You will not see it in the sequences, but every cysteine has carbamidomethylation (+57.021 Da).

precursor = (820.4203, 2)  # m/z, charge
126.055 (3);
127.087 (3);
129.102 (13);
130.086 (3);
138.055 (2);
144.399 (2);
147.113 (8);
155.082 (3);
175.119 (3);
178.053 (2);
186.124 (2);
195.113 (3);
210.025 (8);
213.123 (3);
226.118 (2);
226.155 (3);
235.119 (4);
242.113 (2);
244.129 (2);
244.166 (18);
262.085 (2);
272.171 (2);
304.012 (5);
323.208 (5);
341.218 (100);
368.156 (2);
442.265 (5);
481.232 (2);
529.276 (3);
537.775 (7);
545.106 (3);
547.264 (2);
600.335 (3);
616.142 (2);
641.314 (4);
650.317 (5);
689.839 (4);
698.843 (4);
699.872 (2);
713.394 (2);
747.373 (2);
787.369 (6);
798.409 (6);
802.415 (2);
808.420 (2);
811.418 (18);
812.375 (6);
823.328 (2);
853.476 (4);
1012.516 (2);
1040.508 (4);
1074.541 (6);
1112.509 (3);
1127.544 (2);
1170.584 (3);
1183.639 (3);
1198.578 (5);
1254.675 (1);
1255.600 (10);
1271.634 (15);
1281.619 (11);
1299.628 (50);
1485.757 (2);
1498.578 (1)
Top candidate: GPSGSASSRPGVSATPPK (confidence 90%)
Precursor mass error: -4.0 ppm
Backbone bonds with an ion: 11 of 17
Protein: Microtubule-associated protein 1S (MAP1S, Q66K74)
Protein's organism: Homo sapiens
Order not shown by the fragments: G1-P2, G4-S5, S7-R9, P10-V12
Peak assignments: y1 = 147.113, y2 = 244.166, y3 = 341.218, y4 = 442.265, y6 = 600.335, y9 = 853.476, y12 = 1183.639, y13 = 1254.675, y15++ = 699.872, y16 = 1485.757, b2 = 155.082, b3 = 242.113, b9 = 787.369, b12 = 1040.508, b13 = 1127.544, b14 = 1198.578, b15 = 1299.628, b15++ = 650.317, b16++ = 698.843, b17++ = 747.373, y1-H2O = 129.102, y1-NH3 = 130.086, y2-H2O = 226.155, y3-H2O = 323.208, b5-H2O = 368.156, b15-H2O = 1281.619, b15-H2O++ = 641.314, b16-H2O++ = 689.839, a2 = 127.087, a12 = 1012.516, a14 = 1170.584, a15 = 1271.634, parent-H2O++ = 811.418, PP internal = 195.113, GVS-H2O internal = 226.118, GVS internal = 244.129

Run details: The specimen is from Homo sapiens. Single oocytes lysed in RapiGest, reduced with DTT, alkylated with iodoacetamide, digested with trypsin, desalted on StageTips; label-free LC-MS/MS on a Q Exactive HF. Sample details: material: oocyte (single cell); time: germinal vesicle stage; treatment: none (immature). Digested with trypsin. Setup: Q Exactive HF, HCD.